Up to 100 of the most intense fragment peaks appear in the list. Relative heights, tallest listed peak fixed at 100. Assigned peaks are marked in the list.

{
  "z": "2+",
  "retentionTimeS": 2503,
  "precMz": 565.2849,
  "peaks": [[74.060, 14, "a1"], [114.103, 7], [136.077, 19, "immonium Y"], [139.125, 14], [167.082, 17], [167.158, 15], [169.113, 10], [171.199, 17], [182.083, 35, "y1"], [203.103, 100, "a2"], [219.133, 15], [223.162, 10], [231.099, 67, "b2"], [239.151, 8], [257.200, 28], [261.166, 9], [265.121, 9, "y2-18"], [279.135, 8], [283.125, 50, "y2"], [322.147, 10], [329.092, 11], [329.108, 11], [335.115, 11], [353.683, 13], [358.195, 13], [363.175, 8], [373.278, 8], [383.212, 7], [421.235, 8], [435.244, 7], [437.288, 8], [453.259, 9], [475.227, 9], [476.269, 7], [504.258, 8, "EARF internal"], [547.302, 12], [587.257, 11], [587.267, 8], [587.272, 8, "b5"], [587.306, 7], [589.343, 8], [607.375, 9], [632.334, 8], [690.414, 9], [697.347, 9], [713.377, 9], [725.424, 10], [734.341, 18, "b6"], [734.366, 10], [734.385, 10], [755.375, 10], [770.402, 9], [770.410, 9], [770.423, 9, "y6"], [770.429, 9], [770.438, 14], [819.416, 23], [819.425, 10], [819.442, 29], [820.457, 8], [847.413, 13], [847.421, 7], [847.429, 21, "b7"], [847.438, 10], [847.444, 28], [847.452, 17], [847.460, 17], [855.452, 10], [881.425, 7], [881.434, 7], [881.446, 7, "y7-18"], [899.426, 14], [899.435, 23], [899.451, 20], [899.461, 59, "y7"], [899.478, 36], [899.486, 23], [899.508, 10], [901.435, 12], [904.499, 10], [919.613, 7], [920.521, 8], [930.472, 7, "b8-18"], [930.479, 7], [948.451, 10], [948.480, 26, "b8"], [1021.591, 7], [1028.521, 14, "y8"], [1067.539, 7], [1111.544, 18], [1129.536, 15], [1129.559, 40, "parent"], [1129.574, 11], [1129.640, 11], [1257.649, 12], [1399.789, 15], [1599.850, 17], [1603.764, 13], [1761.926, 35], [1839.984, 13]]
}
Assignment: TEEARFLTY (high)
Modified residues: none
Chemical formula: C51H76N12O17
Calculated monoisotopic mass: 1128.5451 Da
Error: +8.9 ppm
Intensity explained: 34%
Backbone bonds with an ion: 7 of 8
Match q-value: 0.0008
Protein: Baculoviral IAP repeat-containing protein 2 (BIRC2, Q13490)
Position in protein: 183-191
Protein's organism: Homo sapiens
Neutral mass: 1128.555 Da
Stretches of unproven order: A4-R5

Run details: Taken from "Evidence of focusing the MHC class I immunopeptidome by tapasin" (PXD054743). Material from Homo sapiens was analysed. Non-denaturing cell lysis, MHC class I immunoaffinity purification with pan-HLA class I antibody W6/32, acid elution of peptides, fractionation into 9 peptide pools per line; DDA on a SCIEX TripleTOF 5600+. Conditions of this sample: strain: LCL 721.220; material: B-lymphoblast cell line; genotype: HLA-B*44:02 with tapasin; extract: MHC class I immunoaffinity purified peptides, acid eluted; fraction: 7. The peptides were not produced by a protease digestion step. These spectra were measured on TripleTOF 5600.